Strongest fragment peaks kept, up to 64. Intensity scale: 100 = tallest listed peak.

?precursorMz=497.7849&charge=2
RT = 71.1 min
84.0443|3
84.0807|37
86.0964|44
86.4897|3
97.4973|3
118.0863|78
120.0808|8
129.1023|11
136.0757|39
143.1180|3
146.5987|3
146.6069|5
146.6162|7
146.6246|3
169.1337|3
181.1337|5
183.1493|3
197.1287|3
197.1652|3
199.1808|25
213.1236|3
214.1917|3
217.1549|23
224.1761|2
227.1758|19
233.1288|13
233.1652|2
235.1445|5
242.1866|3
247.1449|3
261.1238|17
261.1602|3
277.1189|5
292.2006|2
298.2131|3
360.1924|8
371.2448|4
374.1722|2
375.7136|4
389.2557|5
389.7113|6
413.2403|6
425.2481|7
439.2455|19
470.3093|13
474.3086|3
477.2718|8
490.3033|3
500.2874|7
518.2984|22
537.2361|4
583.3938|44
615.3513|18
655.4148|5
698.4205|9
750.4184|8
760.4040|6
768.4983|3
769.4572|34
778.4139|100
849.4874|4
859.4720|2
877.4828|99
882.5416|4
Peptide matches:
1) KLFEPYVV [0.99]
PTMs: none
Molecular formula: C50H75N9O12
Mass error: +1.7 ppm
Matched intensity: 71%
Bonds covered: 6 of 7
Species: Homo sapiens
Observed mass: 993.555 Da
Peak annotations: 84.0443 imm E-18, 84.0807 imm K-17, 86.0964 imm L/I, 118.0863 y1, 120.0808 imm F, 136.0757 imm Y, 214.1917 a2, 217.1549 y2, 224.1761 b2-18, 233.1288 internal-PY-28, 233.1652 internal-LF-28, 242.1866 b2, 261.1238 internal-PY, 261.1602 internal-LF, 277.1189 internal-FE, 360.1924 internal-PYV, 371.2448 b3-18, 374.1722 internal-FEP, 389.2557 b3, 389.7113 b6^2+, 439.2455 b7^2+, 477.2718 y4, 490.3033 a4, 500.2874 b4-18, 518.2984 b4, 537.2361 internal-FEPY, 615.3513 b5, 750.4184 a6, 760.4040 b6-18, 778.4139 b6, 849.4874 a7, 859.4720 b7-18, 877.4828 b7
Looks chimeric with: LLADPVVRI/2 at m/z 498.32, with 227.1758 b2, 298.2131 b3, 413.2403 b4, 583.3938 y5, 698.4205 y6, 769.4572 y7, 882.5416 y8

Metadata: The origin of the sample is Homo sapiens. Digestion enzyme: none used. Acquired on Orbitrap Fusion with HCD.